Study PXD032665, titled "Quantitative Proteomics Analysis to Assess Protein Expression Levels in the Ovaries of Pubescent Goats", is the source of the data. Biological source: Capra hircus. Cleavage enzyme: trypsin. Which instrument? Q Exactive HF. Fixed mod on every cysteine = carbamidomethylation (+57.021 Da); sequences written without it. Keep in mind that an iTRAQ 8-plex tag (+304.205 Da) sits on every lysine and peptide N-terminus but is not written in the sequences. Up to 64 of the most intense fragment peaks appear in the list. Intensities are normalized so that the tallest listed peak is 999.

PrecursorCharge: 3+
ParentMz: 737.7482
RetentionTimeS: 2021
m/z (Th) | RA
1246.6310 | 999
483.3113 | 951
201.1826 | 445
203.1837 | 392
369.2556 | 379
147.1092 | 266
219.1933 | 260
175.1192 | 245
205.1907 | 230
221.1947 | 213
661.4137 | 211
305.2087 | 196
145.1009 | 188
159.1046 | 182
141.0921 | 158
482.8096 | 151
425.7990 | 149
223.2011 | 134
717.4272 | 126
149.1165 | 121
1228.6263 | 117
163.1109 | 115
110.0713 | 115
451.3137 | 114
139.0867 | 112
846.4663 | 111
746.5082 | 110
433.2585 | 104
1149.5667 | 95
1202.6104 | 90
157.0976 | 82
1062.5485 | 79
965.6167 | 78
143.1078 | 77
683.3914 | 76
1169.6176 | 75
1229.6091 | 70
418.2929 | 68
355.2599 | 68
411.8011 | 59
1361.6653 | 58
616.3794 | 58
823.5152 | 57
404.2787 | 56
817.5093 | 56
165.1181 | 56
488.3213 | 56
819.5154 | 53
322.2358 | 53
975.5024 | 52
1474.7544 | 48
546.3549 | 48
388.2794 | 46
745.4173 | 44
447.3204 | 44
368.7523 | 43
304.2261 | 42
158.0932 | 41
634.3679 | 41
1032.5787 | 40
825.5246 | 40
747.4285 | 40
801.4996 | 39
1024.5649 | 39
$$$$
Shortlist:
1) KLDPSSEETQTLVR | very strong
Mods: only the fixed ones
Chemical formula: C81[13C]14H163N25[15N]2O32
Theoretical neutral mass: 2210.2368 Da
Precursor error: -6.3 ppm
Backbone bonds with an ion: 11 of 13
From protein: Elongation factor 1-gamma (EEF1G, A0A452FNW0)
Protein's organism: Capra hircus
Explained peaks:
| m/z | ion |
|---|---|
| 175.1192 | y1 |
| 488.3213 | y4 |
| 616.3794 | y5 |
| 717.4272 | y6 |
| 846.4663 | y7 |
| 975.5024 | y8 |
| 1062.5485 | y9 |
| 1149.5667 | y10 |
| 1246.6310 | y11 |
| 1361.6653 | y12 |
| 1474.7544 | y13 |
| 369.2556 | b1(2+) |
| 425.7990 | b2(2+) |
| 965.6167 | b3 |
| 483.3113 | b3(2+) |
| 683.3914 | b7(2+) |
| 158.0932 | y1-NH3 |
| 1228.6263 | y11-H2O |
| 1229.6091 | y11-NH3 |